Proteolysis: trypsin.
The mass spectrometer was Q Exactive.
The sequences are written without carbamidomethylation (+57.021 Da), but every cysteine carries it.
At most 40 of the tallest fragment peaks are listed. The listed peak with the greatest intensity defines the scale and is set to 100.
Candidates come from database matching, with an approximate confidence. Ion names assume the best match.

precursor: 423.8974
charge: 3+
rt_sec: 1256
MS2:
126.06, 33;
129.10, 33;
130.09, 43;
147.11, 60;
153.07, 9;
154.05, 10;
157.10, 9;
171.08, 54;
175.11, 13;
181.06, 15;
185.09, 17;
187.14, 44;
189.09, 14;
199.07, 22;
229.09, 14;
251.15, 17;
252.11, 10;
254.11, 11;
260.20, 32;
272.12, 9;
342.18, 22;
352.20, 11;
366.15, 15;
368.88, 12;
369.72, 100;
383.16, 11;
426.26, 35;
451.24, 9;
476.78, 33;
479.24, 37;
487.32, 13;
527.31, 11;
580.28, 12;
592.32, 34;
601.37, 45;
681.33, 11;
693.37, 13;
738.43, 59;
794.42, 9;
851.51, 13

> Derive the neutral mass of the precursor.
1268.670 Da [(m/z − 1.00728) × 3].

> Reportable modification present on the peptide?
Negative.

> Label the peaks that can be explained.
y1+ 147.11, y2+ 260.20, y3++ 187.14, y4+ 487.32, y5+ 601.37, y6+ 738.43, y6++ 369.72, y7+ 851.51, y7++ 426.26, y8++ 476.78, y9++ 527.31, y1-H2O+ 129.10, y1-NH3+ 130.09, b2-H2O+ 199.07, a2+ 189.09, int. NN 229.09, int. LH 251.15, int. HN 252.11, int. NNL 342.18, int. TLH 352.20, int. HNN 366.15, int. LHNN 479.24

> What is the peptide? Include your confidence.
* ESTTLHNNLLK	confident

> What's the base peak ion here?
At m/z 369.72: y6++, corresponding to the last 6 residues (HNNLLK), charge 2+.

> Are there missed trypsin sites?
Zero missed sites.

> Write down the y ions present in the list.
y1, y2, y3, y4, y5, y6, y7, y8 and y9.

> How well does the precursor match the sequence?
Expected m/z 423.8981; deviation -1.6 ppm.